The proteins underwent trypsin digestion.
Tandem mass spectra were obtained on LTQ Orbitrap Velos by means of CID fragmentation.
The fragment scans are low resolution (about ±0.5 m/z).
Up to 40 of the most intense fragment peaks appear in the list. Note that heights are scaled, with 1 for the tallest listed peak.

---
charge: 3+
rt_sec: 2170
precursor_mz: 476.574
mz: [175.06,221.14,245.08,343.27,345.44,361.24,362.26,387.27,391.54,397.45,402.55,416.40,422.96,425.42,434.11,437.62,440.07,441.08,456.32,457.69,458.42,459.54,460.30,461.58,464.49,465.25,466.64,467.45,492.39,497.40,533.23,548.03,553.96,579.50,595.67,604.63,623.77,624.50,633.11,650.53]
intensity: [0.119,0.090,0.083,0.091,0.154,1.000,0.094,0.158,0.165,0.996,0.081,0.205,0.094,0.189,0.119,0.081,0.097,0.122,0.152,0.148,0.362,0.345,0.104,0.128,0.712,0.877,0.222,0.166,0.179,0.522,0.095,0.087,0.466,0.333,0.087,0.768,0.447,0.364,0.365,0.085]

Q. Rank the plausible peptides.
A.
1. YGTINHYSFGIR (confidence 0.99)

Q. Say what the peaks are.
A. 604.63 [y10++]; 497.40 [y8++]; 553.96 [y9++]; 633.11 [y11++]; 579.50 [y5]; 425.42 [b7++]; 492.39 [y4]; 345.44 [y3]; 175.06 [y1]; 221.14 [b2]

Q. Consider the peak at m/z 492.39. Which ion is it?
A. What appears at m/z 492.39 is y4, namely the last 4 residues (FGIR), charge 1+.

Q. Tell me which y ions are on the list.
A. y1, y3, y4, y5, y8, y9, y10 and y11.